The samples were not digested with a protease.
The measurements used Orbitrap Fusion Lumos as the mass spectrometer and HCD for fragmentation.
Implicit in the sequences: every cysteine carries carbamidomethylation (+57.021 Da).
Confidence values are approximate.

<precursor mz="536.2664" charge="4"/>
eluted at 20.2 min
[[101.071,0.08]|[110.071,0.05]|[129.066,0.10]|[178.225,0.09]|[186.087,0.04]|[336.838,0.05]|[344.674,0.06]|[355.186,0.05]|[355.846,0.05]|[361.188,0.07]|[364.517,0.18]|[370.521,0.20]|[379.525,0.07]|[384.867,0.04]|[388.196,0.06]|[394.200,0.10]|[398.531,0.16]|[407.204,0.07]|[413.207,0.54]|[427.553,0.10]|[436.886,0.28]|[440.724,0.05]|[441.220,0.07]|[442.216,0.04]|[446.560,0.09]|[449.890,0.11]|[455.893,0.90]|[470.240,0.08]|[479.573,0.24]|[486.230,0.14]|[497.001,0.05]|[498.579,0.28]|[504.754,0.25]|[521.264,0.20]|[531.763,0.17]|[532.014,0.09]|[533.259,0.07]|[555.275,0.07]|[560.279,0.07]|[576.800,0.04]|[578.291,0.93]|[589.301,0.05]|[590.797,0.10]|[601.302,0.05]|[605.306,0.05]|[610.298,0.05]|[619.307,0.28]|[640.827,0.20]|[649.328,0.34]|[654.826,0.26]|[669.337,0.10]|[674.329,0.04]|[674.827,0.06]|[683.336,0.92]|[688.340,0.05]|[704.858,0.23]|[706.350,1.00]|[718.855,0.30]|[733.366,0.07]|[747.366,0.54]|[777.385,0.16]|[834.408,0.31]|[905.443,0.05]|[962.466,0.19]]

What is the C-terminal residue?
S, that is, serine.

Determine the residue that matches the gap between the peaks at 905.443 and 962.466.
Difference 57.023, in line with glycine (G) (residue mass 57.021).

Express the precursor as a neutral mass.
M = (m/z − 1.00728) × 4 = 2141.036 Da.

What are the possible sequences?
RAEETRAGHTAGAGAGAGTRASS - high, 99%

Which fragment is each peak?
101.071 → int(AG-CO)
110.071 → H immonium
129.066 → int(AG)
186.087 → int(GAG)
336.838 → b9+++
344.674 → y8-H2O++
370.521 → b10+++
394.200 → b11+++
413.207 → b12+++
436.886 → b13+++
455.893 → b14+++
479.573 → b15+++
486.230 → b4
498.579 → b16+++
504.754 → b9++
521.264 → y5
531.763 → prec-H2O++++
532.014 → prec-NH3++++
555.275 → b10++
560.279 → y6-H2O
578.291 → y6
590.797 → b11++
610.298 → b12-H2O++
619.307 → b12++
649.328 → y7
654.826 → b13++
674.329 → b14-H2O++
674.827 → b14-NH3++
683.336 → b14++
688.340 → y8-H2O
706.350 → y8
718.855 → b15++
747.366 → b16++
777.385 → y9
834.408 → y10
905.443 → y11
962.466 → y12

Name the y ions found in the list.
y5, y6, y7, y8, y9, y10, y11 and y12.

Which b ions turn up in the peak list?
b4, b9, b10, b11, b12, b13, b14, b15 and b16.

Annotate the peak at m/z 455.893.
The peak at m/z 455.893 is assigned to b14+++, which represents the first 14 residues (RAEETRAGHTAGAG), charge 3+.